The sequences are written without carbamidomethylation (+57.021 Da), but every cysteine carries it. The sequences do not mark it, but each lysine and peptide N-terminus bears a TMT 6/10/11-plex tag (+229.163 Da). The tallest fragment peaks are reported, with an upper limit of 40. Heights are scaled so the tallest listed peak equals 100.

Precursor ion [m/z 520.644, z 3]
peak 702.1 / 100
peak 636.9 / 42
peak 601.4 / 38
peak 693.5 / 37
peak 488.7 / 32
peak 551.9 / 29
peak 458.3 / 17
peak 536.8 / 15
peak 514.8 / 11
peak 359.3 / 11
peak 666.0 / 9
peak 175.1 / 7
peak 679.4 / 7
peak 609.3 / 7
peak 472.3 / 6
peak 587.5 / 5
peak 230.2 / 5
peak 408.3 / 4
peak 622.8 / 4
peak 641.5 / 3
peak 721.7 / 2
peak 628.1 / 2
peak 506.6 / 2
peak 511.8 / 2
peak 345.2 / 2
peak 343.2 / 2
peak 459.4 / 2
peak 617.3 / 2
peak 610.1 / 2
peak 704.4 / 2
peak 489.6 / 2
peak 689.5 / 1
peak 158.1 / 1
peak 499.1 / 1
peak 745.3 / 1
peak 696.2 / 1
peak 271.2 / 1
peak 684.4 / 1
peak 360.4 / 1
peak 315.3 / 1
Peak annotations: 175.1 is y1 +R; 359.3 is y3 +AL; 551.9 is y7++; 609.3 is y8++ +D; 458.3 is b2 +LD; 408.3 is b3++ +K; 472.3 is b4++ +Q; 536.8 is b5++ +E; 601.4 is b6++ +E; 636.9 is b7++ +A; 693.5 is b8++ +L; 514.8 is p-H2O+++; 360.4 is y3 isotope; 459.4 is b2 isotope
Candidate: LDKQEEALR
Match confidence: 0.99
Chemical formula: C62[13C]8H120N16[15N]2O21
Monoisotopic mass: 1558.9085 Da
Matched intensity: 54%
Bond coverage: 8 of 8
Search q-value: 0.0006
Species: Paratrimastix pyriformis
Neutral mass: 1558.910 Da
Order not fixed by the main ion series: none

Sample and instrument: Organism: Paratrimastix pyriformis. Conditions of this sample: material: cells; tmt channels: differential centrifugation subcellular fractions (LOPIT). The protein sample was treated with trypsin for digestion. Fragmentation by CID; spectra measured on Orbitrap Fusion. Fragment m/z values are accurate only to about 0.5.